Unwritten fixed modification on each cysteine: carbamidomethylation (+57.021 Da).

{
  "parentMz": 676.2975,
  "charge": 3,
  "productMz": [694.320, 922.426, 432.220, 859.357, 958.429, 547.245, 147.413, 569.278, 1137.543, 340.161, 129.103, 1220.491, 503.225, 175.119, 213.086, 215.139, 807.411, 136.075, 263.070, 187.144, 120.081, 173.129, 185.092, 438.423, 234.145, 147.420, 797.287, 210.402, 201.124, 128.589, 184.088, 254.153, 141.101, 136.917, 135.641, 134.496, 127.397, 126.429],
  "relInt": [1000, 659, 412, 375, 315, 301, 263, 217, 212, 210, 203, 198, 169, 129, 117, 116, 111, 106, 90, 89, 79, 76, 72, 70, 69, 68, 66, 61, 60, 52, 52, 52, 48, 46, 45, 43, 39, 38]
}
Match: TTHYPSGDVM[+15.9949]DIFDAADR
Reliability: near certain
Lower-ranked matches: n/a
Formula: C86H127N23O32S | Precursor mass error: -1.6 ppm | Protein match: Cytoplasmic aconitate hydratase (LOC113491646, A0A7E5V8A9) | Residues: 745-762 | Protein's organism: Trichoplusia ni | Neutral mass: 2025.871 Da
Labelled peaks: 120.081: immonium F, 136.075: immonium Y, 175.119: y1, 185.092: b2-H2O, 263.070: internal-M[+15.9949]D, 340.161: b3, 432.220: y4, 503.225: b4, 547.245: y5, 694.320: y6, 859.357: b8, 922.426: y8, 958.429: b9, 1220.491: b11

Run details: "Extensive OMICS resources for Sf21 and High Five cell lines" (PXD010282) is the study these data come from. Species listed for the study: Spodoptera frugiperda and Trichoplusia ni. Cleavage enzyme: trypsin. Peaks come from MaxQuant's processed lists, in which most multiply charged fragments are given as 1+.